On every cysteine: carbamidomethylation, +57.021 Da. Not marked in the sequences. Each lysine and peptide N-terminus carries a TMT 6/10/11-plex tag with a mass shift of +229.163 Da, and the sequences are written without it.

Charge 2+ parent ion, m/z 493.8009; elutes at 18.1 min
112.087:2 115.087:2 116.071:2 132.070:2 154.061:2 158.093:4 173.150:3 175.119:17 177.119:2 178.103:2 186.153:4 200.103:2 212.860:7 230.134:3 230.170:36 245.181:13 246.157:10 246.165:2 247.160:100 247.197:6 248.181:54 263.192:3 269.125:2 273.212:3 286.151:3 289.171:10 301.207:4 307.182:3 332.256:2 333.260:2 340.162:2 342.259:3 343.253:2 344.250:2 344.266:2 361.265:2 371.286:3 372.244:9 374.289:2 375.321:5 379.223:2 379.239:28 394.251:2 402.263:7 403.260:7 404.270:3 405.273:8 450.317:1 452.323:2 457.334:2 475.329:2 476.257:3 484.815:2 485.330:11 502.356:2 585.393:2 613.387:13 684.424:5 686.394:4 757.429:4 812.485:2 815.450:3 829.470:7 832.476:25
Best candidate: AALQAQR
Estimated probability: 0.99
Mods: only the fixed ones | Formula: C39[13C]4H76N13[15N]O12 | Backbone bonds with an ion: 6 of 6 | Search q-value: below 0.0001 | From protein: Large ribosomal subunit protein bL32 (rpmF, Q31PJ2) | Location: 24-30
Peak annotations: 112.087 -> immonium R-NH3; 158.093 -> y1-NH3; 175.119 -> y1; 230.170 -> intact tag; 273.212 -> a1; 286.151 -> y2-NH3; 301.207 -> b1; 344.250 -> a2; 372.244 -> b2; 457.334 -> a3; 485.330 -> b3; 585.393 -> a4; 613.387 -> b4; 684.424 -> b5; 686.394 -> y6; 812.485 -> b6

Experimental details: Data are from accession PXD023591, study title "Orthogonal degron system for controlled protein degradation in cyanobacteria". Source species: Synechococcus elongatus PCC 7942 = FACHB-805. The study installs and optimizes an orthogonal degron system for inducible, controlled protein degradation in the cyanobacterium Synechococcus elongatus PCC 7942. Proteome-wide effects were assessed by TMT-labelled quantitative proteomics comparing uninduced cultures with cultures induced for 2 h and 4 h, three replicates each, all multiplexed in one run. Conditions of this sample: strain: PCC 7942; method: TMT labelling, nanoLC-MS/MS Q Exactive HF-X, HCD DDA; mixed conditions: uninduced, 2 h induced, 4 h induced degron system (3 replicates each). The sample was digested using trypsin.